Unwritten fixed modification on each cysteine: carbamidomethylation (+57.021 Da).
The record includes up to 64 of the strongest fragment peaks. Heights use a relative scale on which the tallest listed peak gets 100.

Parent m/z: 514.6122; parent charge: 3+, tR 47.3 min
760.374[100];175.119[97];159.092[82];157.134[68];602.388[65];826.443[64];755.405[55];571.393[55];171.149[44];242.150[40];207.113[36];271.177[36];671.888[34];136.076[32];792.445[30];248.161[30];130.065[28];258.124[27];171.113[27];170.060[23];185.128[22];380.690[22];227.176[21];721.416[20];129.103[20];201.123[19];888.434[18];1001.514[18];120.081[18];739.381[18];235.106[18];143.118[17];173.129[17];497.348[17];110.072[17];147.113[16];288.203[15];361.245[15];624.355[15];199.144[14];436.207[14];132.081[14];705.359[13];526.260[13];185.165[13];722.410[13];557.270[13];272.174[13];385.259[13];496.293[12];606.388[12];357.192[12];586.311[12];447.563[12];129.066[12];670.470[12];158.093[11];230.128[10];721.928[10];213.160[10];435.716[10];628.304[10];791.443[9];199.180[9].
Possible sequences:
1. ALWAVLQPHTYSR 0.99
PTMs: none | Elemental formula: C72H108N20O18 | Calculated monoisotopic mass: 1540.8150 Da | Matched intensity: 34% | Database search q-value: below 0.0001 | Source protein: UDP-N-acetylmuramate--L-alanine ligase (murC, Q0RNN9) | Taxon: Frankia alni | Measured neutral mass: 1540.815 Da
Peak assignments: 110.072 is immonium H, 136.076 is immonium Y, 157.134 is a_2, 158.093 is y_1-NH3, 159.092 is immonium W, 175.119 is y_1, 185.128 is b_2, 357.192 is internal WAV, 380.690 is y_6++, 435.716 is y_7-H2O++, 436.207 is y_7-NH3++, 526.260 is y_4, 586.311 is y_10++, 760.374 is y_6, 888.434 is y_7, 1001.514 is y_8
Another precursor seems to contribute: VVIRDGDAIGALLTK (3+), giving 147.113 is y_1, 199.144 is b_2, 248.161 is y_2, 361.245 is y_3, 602.388 is y_6, 755.405 is b_7, 826.443 is b_8

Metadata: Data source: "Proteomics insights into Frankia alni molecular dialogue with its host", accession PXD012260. The biological material was derived from Frankia alni ACN14a. Recorded for this sample: strain: ACN14a. For digestion, trypsin was used. Data were collected on Q Exactive.